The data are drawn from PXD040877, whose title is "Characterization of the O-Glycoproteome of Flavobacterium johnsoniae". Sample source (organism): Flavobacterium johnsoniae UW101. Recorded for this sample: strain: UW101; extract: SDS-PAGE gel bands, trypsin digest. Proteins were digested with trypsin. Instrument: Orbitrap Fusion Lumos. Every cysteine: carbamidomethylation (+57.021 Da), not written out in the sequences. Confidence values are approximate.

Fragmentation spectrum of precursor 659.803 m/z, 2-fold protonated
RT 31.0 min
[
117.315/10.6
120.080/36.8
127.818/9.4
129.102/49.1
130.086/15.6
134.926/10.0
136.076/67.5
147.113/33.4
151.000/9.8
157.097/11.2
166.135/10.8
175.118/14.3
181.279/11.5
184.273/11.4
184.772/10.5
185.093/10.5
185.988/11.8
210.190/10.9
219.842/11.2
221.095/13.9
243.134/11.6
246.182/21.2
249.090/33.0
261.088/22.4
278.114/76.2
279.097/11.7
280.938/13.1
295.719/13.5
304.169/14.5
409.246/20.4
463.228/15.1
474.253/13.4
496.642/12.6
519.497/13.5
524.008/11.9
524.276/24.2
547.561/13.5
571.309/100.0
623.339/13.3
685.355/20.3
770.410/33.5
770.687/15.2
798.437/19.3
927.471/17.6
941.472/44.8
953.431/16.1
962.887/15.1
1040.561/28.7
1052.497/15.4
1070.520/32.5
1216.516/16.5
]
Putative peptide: M(+15.99)TEGNFVDYVK (99%)
Formula: C58H87N13O20S
Calculated monoisotopic mass: 1317.5911 Da
Share of listed intensity explained: 42%
Bond coverage: 8 of 10
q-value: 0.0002
From protein: GTPase Obg (obg, A5FMX0)
Location: 1-11
Species: Flavobacterium johnsoniae
Matched peaks: imm. F 120.080; y1-H2O 129.102; y1-NH3 130.086; imm. Y 136.076; y1 147.113; b2-CH4SO 185.093; a2 221.095; y2 246.182; b2 249.090; y3 409.246; y4 524.276; y5 623.339; y6 770.410; y8 941.472; y9-H2O 1052.497; y9 1070.520